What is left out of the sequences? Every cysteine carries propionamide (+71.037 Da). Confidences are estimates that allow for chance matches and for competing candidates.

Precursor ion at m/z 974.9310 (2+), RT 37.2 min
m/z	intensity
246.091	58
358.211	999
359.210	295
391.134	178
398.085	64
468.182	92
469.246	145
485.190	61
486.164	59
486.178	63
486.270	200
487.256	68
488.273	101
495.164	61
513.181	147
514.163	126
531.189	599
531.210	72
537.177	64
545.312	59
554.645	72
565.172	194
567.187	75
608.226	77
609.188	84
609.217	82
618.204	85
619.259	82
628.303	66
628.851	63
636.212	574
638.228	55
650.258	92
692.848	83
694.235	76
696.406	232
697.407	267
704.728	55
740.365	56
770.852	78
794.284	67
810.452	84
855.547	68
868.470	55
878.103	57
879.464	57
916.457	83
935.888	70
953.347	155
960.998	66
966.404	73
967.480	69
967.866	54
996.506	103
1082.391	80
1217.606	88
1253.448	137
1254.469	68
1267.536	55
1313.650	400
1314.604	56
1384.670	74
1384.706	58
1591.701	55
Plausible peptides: {"CESCAPGYEGNPIQPGGK": 0.99}
Elemental formula: C81H125N23O29S2
Mass error: +1.0 ppm
Explained intensity: 49%
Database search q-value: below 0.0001
Organism: Homo sapiens
Order taken from the database: C1-S3, P6-Y8, P12-I13, P15-K18
Fragment ions: y4 358.211; y5 486.270; y7 696.406; y8 810.452; y10 996.506; y13 1313.650; y14 1384.670; y14^2 692.848; b3 391.134; b4 565.172; b5 636.212; b8 953.347; b9 1082.391; b11 1253.448; y5-NH3 469.246; y15-H2O^2 770.852; b5-H2O 618.204; a4 537.177; prec-NH3^2 966.404; internal CA 246.091

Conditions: The sample was taken from Homo sapiens. Recorded for this sample: material: cerebral cortex; clinical group: Alzheimer disease; extract: sarkosyl-insoluble fraction. Protein cleavage by trypsin. Instrument = timsTOF Pro.